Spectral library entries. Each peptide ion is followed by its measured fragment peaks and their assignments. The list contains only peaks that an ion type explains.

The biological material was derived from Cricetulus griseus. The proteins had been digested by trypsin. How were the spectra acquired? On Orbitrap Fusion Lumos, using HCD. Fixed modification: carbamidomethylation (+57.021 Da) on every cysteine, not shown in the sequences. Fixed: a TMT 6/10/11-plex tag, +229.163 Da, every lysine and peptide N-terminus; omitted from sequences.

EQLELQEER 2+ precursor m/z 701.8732
158.092,0.125(y_1-17) 175.119,0.542(y_1) 225.123,0.038(internal LE-18) 230.170,0.561(tag ion) 242.150,0.088(internal QL) 243.134,0.047(internal LE) 258.109,0.048(internal QE) 287.135,0.066(y_2-17) 304.162,0.557(y_2) 331.218,0.189(a_1)
353.183,0.040(internal QLE-18) 359.214,0.314(b_1) 371.193,0.085(internal QLE) 433.204,0.048(y_3) 459.276,0.078(a_2) 487.272,0.436(b_2) 544.236,0.039(y_4-17) 561.263,0.066(y_4) 572.361,0.148(a_3) 600.356,0.353(b_3)
657.320,0.046(y_5-17) 674.347,0.342(y_5) 692.867,0.052(parent-18(2+)) 693.359,0.053(parent-17(2+)) 729.398,1.000(b_4) 803.389,0.098(y_6) 814.488,0.072(a_5) 842.482,0.452(b_5) 916.473,0.218(y_7) 942.545,0.073(a_6)
970.541,0.289(b_6) 1026.522,0.068(y_8-18) 1027.505,0.104(y_8-17) 1044.531,0.329(y_8) 1071.587,0.052(a_7) 1099.583,0.226(b_7)
Est. probability: 99%

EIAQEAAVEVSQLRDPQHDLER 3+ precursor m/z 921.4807
175.119,0.308(y_1) 213.087,0.064(internal DP) 230.170,0.894(tag ion) 331.218,0.159(a_1) 359.214,0.345(b_1) 417.246,0.390(y_3) 444.302,0.132(a_2) 472.297,0.283(b_2) 478.206,0.057(internal DPQH) 543.335,0.168(b_3)
669.331,0.076(y_5) 671.393,0.172(b_4) 796.913,0.050(y_13(2+)) 797.411,0.057(y_13(2+) isotope) 800.436,0.196(b_5) 871.473,0.179(b_6) 876.433,0.051(y_7-18) 894.444,1.000(y_7) 935.001,0.281(b_15(2+)) 942.510,0.281(b_7)
1041.577,0.094(b_8) 1170.619,0.087(b_9) 1173.603,0.063(b_19(2+)) 1202.616,0.048(y_21(2+)) 1269.679,0.064(b_10) 1294.659,0.052(b_21(2+)) 1476.724,0.066(y_12-17)
Est. probability: 99%

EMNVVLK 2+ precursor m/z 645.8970
230.170,1.000(tag ion) 246.091,0.035(internal MN) 331.219,0.179(a_1) 345.160,0.058(internal MNV) 359.214,0.353(b_1) 376.277,0.539(y_1) 462.259,0.065(a_2) 489.361,0.370(y_2) 490.255,0.161(b_2) 576.303,0.089(a_3)
588.429,0.314(y_3) 604.297,0.526(b_3) 636.893,0.047(parent-18(2+)) 637.387,0.127(parent-17(2+)) 675.370,0.248(a_4) 687.497,0.118(y_4) 703.365,0.517(b_4) 774.439,0.062(a_5) 784.514,0.026(y_5-17) 801.541,0.122(y_5)
802.434,0.473(b_5) 915.518,0.221(b_6) 932.581,0.180(y_6)
Est. probability: 99%

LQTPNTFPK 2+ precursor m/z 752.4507
120.081,0.033(immonium F) 230.170,1.000(tag ion) 313.151,0.034(internal TPN) 315.260,0.121(a_1) 343.255,0.182(b_1) 376.277,0.253(y_1) 443.318,0.049(a_2) 471.313,0.274(b_2) 473.329,0.550(y_2) 544.367,0.100(a_3)
572.362,0.183(b_3) 620.398,0.082(y_3) 721.446,0.059(y_4) 783.458,0.060(b_5) 856.511,0.048(a_6) 884.506,0.088(b_6) 932.542,0.192(y_6) 1003.579,0.061(a_7) 1031.574,0.086(b_7) 1033.589,0.053(y_7)
Est. probability: 99%

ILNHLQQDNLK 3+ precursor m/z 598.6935
223.155,0.039(internal HL-28) 230.170,0.853(tag ion) 242.150,0.038(internal LQ) 251.150,0.047(internal HL) 315.259,0.084(a_1) 343.255,0.129(b_1) 345.711,0.049(b_4-17(2+)) 354.224,0.317(b_4(2+)) 376.276,0.618(y_1) 410.766,0.053(b_5(2+))
456.338,0.168(b_2) 474.795,0.055(b_6(2+)) 478.772,0.041(y_6-18(2+)) 489.360,0.174(y_2) 542.387,0.089(a_3) 570.382,1.000(b_3) 603.403,0.222(y_3) 679.446,0.168(a_4) 690.412,0.067(b_4-17) 707.440,0.367(b_4)
718.430,0.159(y_4) 820.525,0.057(b_5) 828.474,0.038(y_5-18) 829.462,0.118(y_5-17) 846.489,0.134(y_5) 956.536,0.041(y_6-18) 957.521,0.113(y_6-17) 974.548,0.116(y_6)
Est. probability: 99%

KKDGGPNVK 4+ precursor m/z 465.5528
230.171,1.000(tag ion) 353.910,0.925(b_3(3+)) 372.918,0.103(b_4(3+)) 376.277,0.897(y_1) 391.924,0.388(b_5(3+)) 424.275,0.117(b_6(3+)) 461.297,0.247(parent-17(4+)) 461.548,0.211(parent-17(4+) isotope) 462.289,0.356(b_7(3+)) 475.345,0.340(y_2)
530.361,0.311(b_3(2+)) 558.872,0.078(b_4(2+)) 572.360,0.086(y_3-17) 587.382,0.334(b_5(2+)) 589.388,0.266(y_3) 686.441,0.148(y_4) 692.931,0.523(b_7(2+)) 743.463,0.091(y_5) 800.484,0.389(y_6)
Est. probability: 99%